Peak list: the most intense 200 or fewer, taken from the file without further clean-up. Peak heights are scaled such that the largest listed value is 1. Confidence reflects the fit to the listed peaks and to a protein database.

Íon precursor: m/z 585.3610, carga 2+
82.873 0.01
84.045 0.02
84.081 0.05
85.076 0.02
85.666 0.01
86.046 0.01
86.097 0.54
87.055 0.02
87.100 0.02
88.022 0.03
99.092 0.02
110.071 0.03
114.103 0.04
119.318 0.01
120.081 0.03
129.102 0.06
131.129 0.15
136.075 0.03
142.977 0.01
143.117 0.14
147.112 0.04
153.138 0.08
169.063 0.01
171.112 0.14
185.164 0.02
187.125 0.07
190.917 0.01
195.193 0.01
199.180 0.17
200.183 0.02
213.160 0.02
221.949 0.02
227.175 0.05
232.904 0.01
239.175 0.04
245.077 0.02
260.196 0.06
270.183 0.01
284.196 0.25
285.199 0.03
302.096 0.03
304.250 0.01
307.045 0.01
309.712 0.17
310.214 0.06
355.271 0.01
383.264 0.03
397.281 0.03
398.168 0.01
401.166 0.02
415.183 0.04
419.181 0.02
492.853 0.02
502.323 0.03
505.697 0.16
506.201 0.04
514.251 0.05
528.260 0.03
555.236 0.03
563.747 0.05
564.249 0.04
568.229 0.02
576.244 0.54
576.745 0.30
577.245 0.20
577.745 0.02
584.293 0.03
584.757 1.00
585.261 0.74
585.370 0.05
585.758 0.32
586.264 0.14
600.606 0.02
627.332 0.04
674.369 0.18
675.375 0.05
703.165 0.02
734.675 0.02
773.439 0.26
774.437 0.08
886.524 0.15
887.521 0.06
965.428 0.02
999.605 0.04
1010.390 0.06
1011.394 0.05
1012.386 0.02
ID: GIIIVGDEILK, probability 99%
PTMs: none
Elemental formula: C54H96N12O16
Theoretical neutral mass: 1168.7067 Da
Precursor error: +0.6 ppm
Matched intensity: 35%
Cleavages seen: 7 of 10
Source protein: FAD synthase (FLAD1, Q8NFF5)
Protein's organism: Homo sapiens
Peak labels: 86.10 [Imm-L/I] | 773.44 [y7] | 284.20 [b3] | 674.37 [y6] | 199.18 [internal-II-28] | 886.52 [y8] | 143.12 [a2] | 171.11 [b2] | 774.44 [y7 isotope] | 887.52 [y8 isotope] | 129.10 [y1-18] | 260.20 [y2] | 84.08 [Imm-K-17] | 675.38 [y6 isotope] | 227.18 [internal-II] | 415.18 [internal-GDEI] | 147.11 [y1] | 999.61 [y9] | 397.28 [b4] | 285.20 [b3 isotope] | 302.10 [internal-GDE] | 383.26 [internal-IIVG] | 502.32 [y4] | 185.16 [internal-IV-28] | 84.05 [Imm-E-18] | 401.17 [internal-VGDE] | 87.10 [Imm-L/I isotope] | 245.08 [internal-DE] | 200.18 [internal-II-28 isotope] | 213.16 [internal-IV] | 270.18 [internal-IVG] | 355.27 [y3-18]

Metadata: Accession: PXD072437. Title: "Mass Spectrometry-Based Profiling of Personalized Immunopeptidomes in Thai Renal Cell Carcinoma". Species: Homo sapiens. Recorded for this sample: material: kidney tumour tissue; clinical group: renal cell carcinoma; extract: HLA class I immunopeptides (W6/32 immunoprecipitation); fraction: 7. Take into account that no protease digestion was applied to these peptides. Data were collected on Q Exactive HF.